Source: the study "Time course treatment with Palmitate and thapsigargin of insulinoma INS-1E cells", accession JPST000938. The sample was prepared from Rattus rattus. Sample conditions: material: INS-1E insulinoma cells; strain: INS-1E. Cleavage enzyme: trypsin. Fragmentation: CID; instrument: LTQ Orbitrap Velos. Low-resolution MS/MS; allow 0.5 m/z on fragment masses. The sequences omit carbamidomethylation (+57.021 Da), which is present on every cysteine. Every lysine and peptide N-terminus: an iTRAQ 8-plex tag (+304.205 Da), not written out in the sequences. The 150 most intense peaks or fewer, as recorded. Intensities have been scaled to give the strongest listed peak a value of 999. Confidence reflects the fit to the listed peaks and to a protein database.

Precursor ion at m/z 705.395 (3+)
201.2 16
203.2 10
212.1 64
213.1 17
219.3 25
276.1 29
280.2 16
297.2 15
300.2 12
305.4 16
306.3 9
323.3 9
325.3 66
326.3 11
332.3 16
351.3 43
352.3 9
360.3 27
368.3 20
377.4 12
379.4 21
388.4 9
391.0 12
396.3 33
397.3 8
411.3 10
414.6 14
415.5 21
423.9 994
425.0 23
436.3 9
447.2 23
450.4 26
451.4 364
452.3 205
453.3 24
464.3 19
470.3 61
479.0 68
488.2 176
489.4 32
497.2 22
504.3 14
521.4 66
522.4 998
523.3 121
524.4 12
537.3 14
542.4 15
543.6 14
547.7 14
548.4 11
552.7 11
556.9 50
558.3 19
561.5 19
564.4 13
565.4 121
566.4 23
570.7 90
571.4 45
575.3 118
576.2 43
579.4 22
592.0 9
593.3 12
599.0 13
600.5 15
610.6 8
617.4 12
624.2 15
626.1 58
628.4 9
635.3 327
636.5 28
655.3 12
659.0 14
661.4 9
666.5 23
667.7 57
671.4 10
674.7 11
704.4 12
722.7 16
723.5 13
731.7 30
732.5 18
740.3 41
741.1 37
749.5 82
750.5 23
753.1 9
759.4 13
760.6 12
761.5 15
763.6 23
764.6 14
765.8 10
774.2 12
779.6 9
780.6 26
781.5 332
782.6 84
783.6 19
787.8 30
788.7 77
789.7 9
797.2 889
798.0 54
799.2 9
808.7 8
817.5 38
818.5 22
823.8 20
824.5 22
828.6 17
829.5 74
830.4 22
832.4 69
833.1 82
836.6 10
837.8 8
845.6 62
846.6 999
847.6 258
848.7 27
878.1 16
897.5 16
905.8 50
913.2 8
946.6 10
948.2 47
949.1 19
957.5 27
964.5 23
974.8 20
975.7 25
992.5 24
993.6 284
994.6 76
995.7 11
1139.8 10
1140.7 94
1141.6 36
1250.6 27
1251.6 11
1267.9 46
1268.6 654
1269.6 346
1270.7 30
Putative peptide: FLESPDFQPNIAK (prob. 99%)
Mods: only the fixed ones
Elemental formula: C84[13C]14H152N22[15N]2O27
Calculated mass: 2113.1669 Da
Share of listed intensity explained: 70%
Cleavages seen: 8 of 12
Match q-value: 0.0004
Precursor neutral mass: 2113.163 Da
Residues whose order the peaks leave open: F1-L2, E3-S4, P5-D6, N10-I11
Peak identities: y5++ (423.9); y1 (451.4); y6++ or b6-H2O++ (488.2); y2 (522.4); y2 13C (523.3); b2 (565.4); b2 13C (566.4); b7++ (570.7); b8++ or y3 (635.3); a3 (666.5); y4 (749.5); y4 13C (750.5); b4 (781.5); b4 13C (782.6); b11++ (797.2); y5-NH3 (829.5); y5-NH3 13C (830.4); y5 (846.6); y5 13C (847.6); b6 (993.6); b6 13C (994.6); b7 (1140.7); b7 13C (1141.6); b8-H2O (1250.6); b8-H2O 13C (1251.6); b8 (1268.6); b8 13C (1269.6)